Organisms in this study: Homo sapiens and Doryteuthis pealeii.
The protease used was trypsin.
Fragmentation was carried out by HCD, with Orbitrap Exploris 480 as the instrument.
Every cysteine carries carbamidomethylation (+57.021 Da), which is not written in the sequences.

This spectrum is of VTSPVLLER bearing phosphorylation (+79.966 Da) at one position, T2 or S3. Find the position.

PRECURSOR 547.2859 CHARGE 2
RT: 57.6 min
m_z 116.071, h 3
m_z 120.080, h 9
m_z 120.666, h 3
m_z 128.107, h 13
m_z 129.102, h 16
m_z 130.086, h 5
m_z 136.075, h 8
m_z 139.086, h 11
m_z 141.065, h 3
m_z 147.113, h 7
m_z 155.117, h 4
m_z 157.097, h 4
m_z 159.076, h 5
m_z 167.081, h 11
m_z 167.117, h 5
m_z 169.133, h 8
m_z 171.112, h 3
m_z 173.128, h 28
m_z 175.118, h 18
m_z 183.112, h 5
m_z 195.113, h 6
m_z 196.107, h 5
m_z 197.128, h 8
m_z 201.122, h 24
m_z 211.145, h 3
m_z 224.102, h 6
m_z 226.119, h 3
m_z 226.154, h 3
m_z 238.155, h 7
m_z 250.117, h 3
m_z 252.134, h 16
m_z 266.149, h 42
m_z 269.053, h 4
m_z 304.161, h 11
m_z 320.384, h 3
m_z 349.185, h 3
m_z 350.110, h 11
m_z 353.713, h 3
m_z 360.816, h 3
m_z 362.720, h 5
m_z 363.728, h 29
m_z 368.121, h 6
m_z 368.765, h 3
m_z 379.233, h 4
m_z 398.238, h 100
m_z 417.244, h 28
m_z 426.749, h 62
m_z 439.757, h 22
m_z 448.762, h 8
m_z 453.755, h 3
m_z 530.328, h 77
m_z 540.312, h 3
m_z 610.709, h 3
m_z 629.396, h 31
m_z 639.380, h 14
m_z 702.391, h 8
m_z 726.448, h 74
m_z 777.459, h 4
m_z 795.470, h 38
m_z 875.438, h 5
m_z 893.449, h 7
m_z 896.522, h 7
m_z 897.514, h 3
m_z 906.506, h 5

Site: S3. Peptide: VTS(+79.97)PVLLER. ion(s): b2 at 201.122 and y7 at 893.449 | fits: S3 | does not fit: T2.

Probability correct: 0.99
Fragment assignments: 398.238 [y7-H3PO4++], 530.328 [y4], 726.448 [y6], 795.470 [y7-H3PO4], 629.396 [y5], 363.728 [y6++], 417.244 [y3], 173.128 [a2], 201.122 [b2], 175.118 [y1], 350.110 [b3-H2O], 304.161 [y2], 169.133 [int(PV-CO)], 197.128 [int(PV)], 448.762 [y8-H3PO4++], 893.449 [y7], 896.522 [y8-H3PO4], 368.121 [b3], 875.438 [y7-H2O], 183.112 [b2-H2O], 269.053 [int(TS(+79.97))]